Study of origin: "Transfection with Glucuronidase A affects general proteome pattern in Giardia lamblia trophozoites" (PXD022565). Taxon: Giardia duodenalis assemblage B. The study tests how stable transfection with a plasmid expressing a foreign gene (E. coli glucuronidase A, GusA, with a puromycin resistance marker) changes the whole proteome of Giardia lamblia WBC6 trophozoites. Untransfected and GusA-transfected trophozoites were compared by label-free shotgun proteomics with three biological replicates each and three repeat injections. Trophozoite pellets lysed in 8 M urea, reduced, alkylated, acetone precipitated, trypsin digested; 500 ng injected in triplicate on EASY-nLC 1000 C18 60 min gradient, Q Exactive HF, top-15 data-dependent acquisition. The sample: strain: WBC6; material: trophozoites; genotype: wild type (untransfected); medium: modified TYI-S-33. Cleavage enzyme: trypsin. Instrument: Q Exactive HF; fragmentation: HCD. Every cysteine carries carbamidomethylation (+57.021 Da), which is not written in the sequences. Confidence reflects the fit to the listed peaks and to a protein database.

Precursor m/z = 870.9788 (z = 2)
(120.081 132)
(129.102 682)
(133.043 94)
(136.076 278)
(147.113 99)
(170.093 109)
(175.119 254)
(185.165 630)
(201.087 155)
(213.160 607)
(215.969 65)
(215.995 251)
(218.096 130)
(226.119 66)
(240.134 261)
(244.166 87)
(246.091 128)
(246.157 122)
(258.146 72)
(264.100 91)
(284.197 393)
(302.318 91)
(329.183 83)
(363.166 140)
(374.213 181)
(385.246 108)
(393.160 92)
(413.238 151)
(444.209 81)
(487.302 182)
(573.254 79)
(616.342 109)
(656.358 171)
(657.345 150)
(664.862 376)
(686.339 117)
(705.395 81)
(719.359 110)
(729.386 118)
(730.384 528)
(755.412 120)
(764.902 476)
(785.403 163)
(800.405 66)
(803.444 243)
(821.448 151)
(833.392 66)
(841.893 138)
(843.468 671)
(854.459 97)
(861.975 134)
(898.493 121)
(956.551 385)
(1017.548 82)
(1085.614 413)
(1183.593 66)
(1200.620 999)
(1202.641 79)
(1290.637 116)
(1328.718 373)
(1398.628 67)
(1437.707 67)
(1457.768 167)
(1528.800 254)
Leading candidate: VIAEKDEIINELQAR
Confidence: 70%
Next best: VIAEKDELINELQAR (confidence 30%)
Mass alone cannot separate the I and L versions.
Precursor neutral mass: 1739.943 Da
Fragment assignments, taking the likeliest candidate: y1 +R at 175.119, y2 +A at 246.157, y3 +Q at 374.213, y4 +L at 487.302, y5 +E at 616.342, y6 +N at 730.384, y7 +I at 843.468, y8 +I at 956.551, y10 +DE at 1200.620, y11 +K at 1328.718, y11^2+ at 664.862, y12 +E at 1457.768, y12^2+ at 729.386, y13 +A at 1528.800, y13^2+ at 764.902, y14^2+ +I at 821.448, b2 +VI at 213.160, b3 +A at 284.197, b4 +E at 413.238, b6 +KD at 656.358, b7 +E at 785.403, b8 +I at 898.493, y10-NH3 at 1183.593, a2 at 185.165, a4 at 385.246, prec-H2O^2+ at 861.975, int. AE at 201.087, int. EK-H2O at 240.134, int. EK at 258.146, int. AEK at 329.183, int. AEKD at 444.209